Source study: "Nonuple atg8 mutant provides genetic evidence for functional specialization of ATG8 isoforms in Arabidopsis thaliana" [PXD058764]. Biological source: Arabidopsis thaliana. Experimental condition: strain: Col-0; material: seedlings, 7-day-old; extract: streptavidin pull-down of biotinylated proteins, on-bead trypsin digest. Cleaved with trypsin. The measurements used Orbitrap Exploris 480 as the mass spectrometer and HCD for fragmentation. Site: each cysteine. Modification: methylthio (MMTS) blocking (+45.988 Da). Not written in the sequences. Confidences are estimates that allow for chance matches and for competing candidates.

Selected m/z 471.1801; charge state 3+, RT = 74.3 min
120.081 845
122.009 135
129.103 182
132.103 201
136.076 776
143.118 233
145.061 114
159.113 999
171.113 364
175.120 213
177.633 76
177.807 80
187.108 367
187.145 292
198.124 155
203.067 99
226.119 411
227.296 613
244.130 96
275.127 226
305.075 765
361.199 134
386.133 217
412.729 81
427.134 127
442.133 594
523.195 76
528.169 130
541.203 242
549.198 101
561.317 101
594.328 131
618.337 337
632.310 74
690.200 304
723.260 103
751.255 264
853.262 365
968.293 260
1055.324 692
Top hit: LGSVSDYCVHHC [99%]
Modifications: only the fixed ones; Theoretical neutral mass: 1410.5189 Da; Precursor error: -0.3 ppm; Explained intensity: 65%; Neutral mass: 1410.518 Da; Specificity: one end was not made by the enzyme
Interpreted peaks:
* 305.08 = y2 +HC
* 442.13 = y3 +H
* 541.20 = y4 +V
* 690.20 = y5 +C
* 853.26 = y6 +Y
* 427.13 = y6^2
* 968.29 = y7 +D
* 1055.32 = y8 +S
* 528.17 = y8^2
* 171.11 = b2 +LG
* 523.20 = y4-H2O
* 143.12 = a2
* 145.06 = int GS
* 159.11 = int SV-CO
* 187.11 = int SV
* 203.07 = int SD
* 226.12 = int GSV-H2O
* 244.13 = int GSV
* 275.13 = int HH
* 386.13 = int CVH
* 549.20 = int YCVH
* 136.08 = immonium Y